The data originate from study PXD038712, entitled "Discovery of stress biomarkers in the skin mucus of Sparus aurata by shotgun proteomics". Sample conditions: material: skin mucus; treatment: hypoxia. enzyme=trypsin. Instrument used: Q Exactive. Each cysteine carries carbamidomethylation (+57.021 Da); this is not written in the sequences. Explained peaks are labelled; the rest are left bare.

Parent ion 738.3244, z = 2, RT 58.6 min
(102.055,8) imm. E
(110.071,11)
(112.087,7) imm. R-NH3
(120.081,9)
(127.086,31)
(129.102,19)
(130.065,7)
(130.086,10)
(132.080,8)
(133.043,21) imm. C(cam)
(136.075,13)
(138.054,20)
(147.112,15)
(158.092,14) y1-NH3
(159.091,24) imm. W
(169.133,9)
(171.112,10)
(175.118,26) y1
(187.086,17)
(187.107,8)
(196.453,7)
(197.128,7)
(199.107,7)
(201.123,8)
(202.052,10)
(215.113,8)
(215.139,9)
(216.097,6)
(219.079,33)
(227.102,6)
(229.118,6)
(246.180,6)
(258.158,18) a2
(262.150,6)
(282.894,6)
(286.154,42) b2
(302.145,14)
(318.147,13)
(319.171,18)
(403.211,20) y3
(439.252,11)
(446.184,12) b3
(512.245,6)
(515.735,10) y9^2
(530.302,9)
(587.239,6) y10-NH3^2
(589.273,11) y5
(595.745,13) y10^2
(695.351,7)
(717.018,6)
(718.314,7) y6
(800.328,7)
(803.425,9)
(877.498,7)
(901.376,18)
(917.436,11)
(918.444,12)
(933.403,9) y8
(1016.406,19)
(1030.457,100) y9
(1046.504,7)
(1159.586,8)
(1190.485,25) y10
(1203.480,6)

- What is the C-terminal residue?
  It is arginine (R).

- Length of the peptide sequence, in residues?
  12 residues in total.

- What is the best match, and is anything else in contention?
  VWCPTNEGEPMR
Match confidence: near certain, 99%
Alternative assignments: -